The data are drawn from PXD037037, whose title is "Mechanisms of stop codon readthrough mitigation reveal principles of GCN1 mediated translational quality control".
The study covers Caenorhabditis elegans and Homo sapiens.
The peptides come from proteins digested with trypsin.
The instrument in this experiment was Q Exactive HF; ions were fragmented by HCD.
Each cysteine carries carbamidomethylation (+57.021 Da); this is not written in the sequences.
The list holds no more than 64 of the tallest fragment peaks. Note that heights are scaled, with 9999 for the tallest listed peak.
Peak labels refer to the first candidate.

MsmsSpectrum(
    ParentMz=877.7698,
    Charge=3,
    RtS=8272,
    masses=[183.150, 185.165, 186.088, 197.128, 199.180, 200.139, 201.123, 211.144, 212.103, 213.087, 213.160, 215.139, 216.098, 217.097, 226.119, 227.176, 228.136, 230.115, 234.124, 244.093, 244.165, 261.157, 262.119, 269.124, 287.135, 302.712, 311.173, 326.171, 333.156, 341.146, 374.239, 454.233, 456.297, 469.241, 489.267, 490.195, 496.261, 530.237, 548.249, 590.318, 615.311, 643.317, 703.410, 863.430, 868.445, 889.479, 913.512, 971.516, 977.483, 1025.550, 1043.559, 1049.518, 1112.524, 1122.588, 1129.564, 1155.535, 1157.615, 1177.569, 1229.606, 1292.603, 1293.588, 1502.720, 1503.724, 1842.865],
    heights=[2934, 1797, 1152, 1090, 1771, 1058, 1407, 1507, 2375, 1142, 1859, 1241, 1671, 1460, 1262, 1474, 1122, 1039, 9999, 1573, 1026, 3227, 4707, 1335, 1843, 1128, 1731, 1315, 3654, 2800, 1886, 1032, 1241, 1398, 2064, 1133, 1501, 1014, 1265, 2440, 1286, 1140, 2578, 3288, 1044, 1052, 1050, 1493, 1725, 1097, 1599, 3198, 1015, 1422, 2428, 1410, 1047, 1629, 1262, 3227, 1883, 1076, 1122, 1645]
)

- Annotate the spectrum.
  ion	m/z
internal PI-CO	183.150
internal AN	186.088
internal TI-H2O	197.128
internal LN-CO	200.139
internal PI	211.144
internal PD	213.087
internal TI	215.139
internal NT	216.098
internal QP	226.119
internal LN	228.136
a2	234.124
internal DQ	244.093
y2	261.157
b2	262.119
internal ANT-H2O	269.124
internal ANT	287.135
internal PID	326.171
b3	333.156
internal PDQ	341.146
y3	374.239
internal DQPI	454.233
internal KPDQ	469.241
y4	489.267
internal CLTD	490.195
b5-H2O	530.237
b5	548.249
y5	590.318
b6-H2O	643.317
y6	703.410
y7	863.430
y16-NH3²⁺	977.483
y8	1049.518
b10-NH3	1112.524
b10	1129.564
y9	1177.569
y10	1292.603
y12	1502.720
y12 iso1	1503.724
y15	1842.865

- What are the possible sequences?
  * NFANTIKPDQPIDQWCLTDLNK [0.99]